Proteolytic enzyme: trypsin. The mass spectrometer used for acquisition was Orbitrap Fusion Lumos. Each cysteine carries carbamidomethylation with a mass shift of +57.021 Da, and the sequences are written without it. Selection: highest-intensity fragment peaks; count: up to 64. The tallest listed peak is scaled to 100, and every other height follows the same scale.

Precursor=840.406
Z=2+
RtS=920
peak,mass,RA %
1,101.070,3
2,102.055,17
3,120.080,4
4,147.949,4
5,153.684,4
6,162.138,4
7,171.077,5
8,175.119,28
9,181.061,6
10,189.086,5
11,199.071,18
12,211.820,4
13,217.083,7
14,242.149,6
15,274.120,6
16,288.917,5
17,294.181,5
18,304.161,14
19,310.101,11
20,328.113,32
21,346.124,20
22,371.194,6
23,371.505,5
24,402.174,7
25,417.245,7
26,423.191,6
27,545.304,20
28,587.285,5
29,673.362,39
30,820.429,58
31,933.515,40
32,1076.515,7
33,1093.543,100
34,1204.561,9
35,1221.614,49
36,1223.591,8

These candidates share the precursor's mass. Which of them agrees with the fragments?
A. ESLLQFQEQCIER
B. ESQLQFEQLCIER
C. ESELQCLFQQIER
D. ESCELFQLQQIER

The answer is ESELQCLFQQIER, option C. Series b and y, matched ions: 4 for A, 4 for B, 11 for C and 6 for D.

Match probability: 99%
Peak assignments: 101.070 immonium Q, 102.055 a1, 120.080 immonium F, 175.119 y1, 189.086 a2, 199.071 b2-H2O, 217.083 b2, 242.149 int(LQ), 274.120 int(CL), 304.161 y2, 328.113 b3-H2O, 346.124 b3, 371.194 int(ELQ), 417.245 y3, 545.304 y4, 673.362 y5, 820.429 y6, 933.515 y7, 1076.515 y8-NH3, 1093.543 y8, 1221.614 y9